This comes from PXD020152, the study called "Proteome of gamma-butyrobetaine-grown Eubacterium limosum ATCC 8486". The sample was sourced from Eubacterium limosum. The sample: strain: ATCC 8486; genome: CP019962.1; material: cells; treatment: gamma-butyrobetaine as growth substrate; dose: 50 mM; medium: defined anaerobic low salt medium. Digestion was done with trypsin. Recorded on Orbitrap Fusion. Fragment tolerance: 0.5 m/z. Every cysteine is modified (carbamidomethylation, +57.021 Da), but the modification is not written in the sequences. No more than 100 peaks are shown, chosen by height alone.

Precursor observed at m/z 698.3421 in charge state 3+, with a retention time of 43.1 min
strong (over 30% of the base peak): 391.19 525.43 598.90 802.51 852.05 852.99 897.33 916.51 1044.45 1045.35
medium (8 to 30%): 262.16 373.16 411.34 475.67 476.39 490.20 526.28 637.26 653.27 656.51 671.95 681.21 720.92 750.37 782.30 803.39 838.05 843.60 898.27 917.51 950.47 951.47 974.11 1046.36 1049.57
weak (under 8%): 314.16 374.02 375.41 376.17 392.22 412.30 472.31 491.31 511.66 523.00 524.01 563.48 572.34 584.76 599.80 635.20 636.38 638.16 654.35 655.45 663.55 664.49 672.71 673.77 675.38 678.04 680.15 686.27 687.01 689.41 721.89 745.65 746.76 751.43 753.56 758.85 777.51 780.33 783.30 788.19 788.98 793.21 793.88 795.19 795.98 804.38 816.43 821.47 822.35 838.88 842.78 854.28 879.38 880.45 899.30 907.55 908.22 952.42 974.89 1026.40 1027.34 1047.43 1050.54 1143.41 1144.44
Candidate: HSIGEIIAEVFDEYVEDK, probability 99%
Modified residues: none
Formula: C94H141N21O33
Calculated mass: 2092.0001 Da
Precursor error: +2.1 ppm
Matched intensity: 72%
From protein: Lysine--tRNA ligase (lysS, A0AAC9QSX8)
Location: 348-365
Organism: Eubacterium limosum
Neutral mass: 2092.004 Da
Order not shown by the fragments: H1-I6
Explained peaks: 262.16 y2; 373.16 y3-H2O; 374.02 y3-H2O isotope; 391.19 y3; 392.22 y3 isotope; 411.34 b8++; 475.67 b9++; 490.20 y4; 491.31 y4 isotope; 525.43 b10++; 572.34 y9++; 598.90 b11++; 637.26 b6; 638.16 b6 isotope; 653.27 y5; 654.35 y5 isotope; 656.51 b12++; 720.92 b13++; 750.37 b7; 751.43 b7 isotope; 782.30 y6; 783.30 y6 isotope; 802.51 b14++; 821.47 b8; 822.35 b8 isotope; 852.05 b15++; 879.38 y7-H2O; 880.45 y7-H2O isotope; 897.33 y7; 898.27 y7 isotope; 916.51 b16++; 950.47 b9; 951.47 b9 isotope; 974.11 b17++; 1026.40 y8-H2O; 1044.45 y8; 1045.35 y8 isotope; 1049.57 b10; 1050.54 b10 isotope; 1143.41 y9